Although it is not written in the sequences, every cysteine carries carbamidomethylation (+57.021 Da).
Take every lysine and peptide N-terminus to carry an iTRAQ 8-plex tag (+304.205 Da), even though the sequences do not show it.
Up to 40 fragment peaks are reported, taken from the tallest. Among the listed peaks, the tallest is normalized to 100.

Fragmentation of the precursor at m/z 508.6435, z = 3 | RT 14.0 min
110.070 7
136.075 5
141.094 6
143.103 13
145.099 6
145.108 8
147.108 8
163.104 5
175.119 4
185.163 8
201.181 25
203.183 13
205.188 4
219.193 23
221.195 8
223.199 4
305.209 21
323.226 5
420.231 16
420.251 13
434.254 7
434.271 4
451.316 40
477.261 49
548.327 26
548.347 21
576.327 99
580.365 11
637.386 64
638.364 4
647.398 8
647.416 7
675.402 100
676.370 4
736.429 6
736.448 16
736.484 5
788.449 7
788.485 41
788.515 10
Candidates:
1) DGVVLVGEK (99%)
Modified residues: only the fixed ones
Chemical formula: C54[13C]14H118N16[15N]2O20
Precursor mass error: -6.1 ppm
Intensity explained: 63%
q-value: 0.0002
Order taken from the database: none
Peak labels: b(1) = 420.231 | y(1) = 451.316 | b(2) = 477.261 | a(3) = 548.327 | b(3) = 576.327 | y(2) = 580.365 | y(3) = 637.386 | b(4) = 675.402 | y(4) = 736.448 | b(5) = 788.485

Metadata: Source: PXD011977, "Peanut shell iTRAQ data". Species: Arachis hypogaea. Sample details: run type: fraction series; material: shell; extract: high-pH reversed-phase peptide fraction; itraq channels: mixed treatment conditions. Protease used: trypsin. Spectrometer: TripleTOF 5600.